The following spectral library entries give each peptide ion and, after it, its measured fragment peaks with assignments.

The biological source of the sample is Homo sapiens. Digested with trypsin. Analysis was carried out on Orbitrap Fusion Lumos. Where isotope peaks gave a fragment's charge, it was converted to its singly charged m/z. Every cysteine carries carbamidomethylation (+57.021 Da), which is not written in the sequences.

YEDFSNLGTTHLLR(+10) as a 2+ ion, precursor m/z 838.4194
1675.826:76 [prec]
1385.703:6
1383.719:40 [y12]
1334.692:14
1268.708:16 [y11]
1200.600:8
1197.599:7
1138.571:21
1121.628:52 [y10]
1097.572:6
1034.597:27 [y9]
941.448:6
920.554:26 [y8]
830.401:11
829.910:13 [prec-NH3 2+]
827.118:6
821.463:8
807.472:100 [y7]
750.448:13 [y6]
700.376:5
692.869:16
569.792:14
561.823:5
548.353:14 [y4]
491.643:5
459.268:5
416.528:4
415.579:5
408.141:28 [b3]
401.736:5
396.349:5
315.169:5
311.770:5
298.212:7 [y2]
293.114:12 [b2]
265.118:11 [a2]
245.714:5
239.161:7
231.115:5
217.291:4
185.127:11 [y1]
178.254:10
169.096:4
150.232:5
136.076:24 [immonium Y]
126.070:3
120.501:3
115.854:3
115.130:3
110.071:6 [immonium H]
Assignment confidence: almost certain